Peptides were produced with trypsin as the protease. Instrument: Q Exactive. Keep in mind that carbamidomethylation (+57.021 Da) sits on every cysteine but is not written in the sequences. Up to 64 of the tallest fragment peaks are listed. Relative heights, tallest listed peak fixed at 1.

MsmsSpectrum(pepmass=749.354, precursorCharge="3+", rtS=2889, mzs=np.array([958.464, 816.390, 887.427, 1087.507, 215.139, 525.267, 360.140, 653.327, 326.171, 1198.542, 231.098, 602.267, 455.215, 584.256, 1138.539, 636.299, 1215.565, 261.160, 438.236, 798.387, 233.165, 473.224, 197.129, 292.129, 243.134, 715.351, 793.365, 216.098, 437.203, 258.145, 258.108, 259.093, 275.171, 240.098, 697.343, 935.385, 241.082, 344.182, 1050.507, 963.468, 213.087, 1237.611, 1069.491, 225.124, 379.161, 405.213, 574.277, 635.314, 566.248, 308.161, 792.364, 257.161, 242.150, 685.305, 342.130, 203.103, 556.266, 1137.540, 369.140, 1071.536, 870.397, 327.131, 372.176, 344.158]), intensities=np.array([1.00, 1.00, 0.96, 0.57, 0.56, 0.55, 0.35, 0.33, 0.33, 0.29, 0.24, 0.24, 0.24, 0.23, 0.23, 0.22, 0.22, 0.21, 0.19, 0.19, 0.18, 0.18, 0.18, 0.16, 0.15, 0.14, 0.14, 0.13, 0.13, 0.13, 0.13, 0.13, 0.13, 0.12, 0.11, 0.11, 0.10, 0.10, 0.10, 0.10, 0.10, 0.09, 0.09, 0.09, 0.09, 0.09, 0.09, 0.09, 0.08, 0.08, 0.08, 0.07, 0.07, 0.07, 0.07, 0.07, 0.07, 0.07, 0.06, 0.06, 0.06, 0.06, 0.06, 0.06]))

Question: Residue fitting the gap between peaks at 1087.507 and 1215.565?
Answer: gap=128.058; residue=glutamine (Q); residue mass=128.059

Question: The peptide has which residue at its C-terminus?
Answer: Lysine, written K.

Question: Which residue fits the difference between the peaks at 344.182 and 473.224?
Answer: The spacing comes out at 129.042. That corresponds to glutamate (E), residue mass 129.043.

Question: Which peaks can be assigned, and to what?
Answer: y8 958.46, y7 887.43, y9 1087.51, a2 215.14, y4 525.27, int. TEE 360.14, y5 653.33, b3-H2O 326.17, y10-NH3 1198.54, int. TE 231.10, b5 602.27, b4-H2O 455.22, b5-H2O 584.26, y5-NH3 636.30, y10 1215.57, y3 438.24, b7-H2O 798.39, b4 473.22, int. YQ 292.13, b2 243.13, b6 715.35, int. SQ 216.10, y2-NH3 258.15, int. QE 258.11, int. EE 259.09, y2 275.17, int. QE-H2O 240.10, b6-H2O 697.34, int. EE-H2O 241.08, b3 344.18, int. TE-H2O 213.09, y9-H2O 1069.49, b2-H2O 225.12, int. YQS 379.16, a5 574.28, y5-H2O 635.31, y2-H2O 257.16, int. TEE-H2O 342.13, int. TE-CO 203.10, y7-NH3 870.40, int. EEL 372.18, int. SQQ 344.16

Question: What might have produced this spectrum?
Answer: EITEELTSQQEAAYQSYQK
Estimated probability: 0.99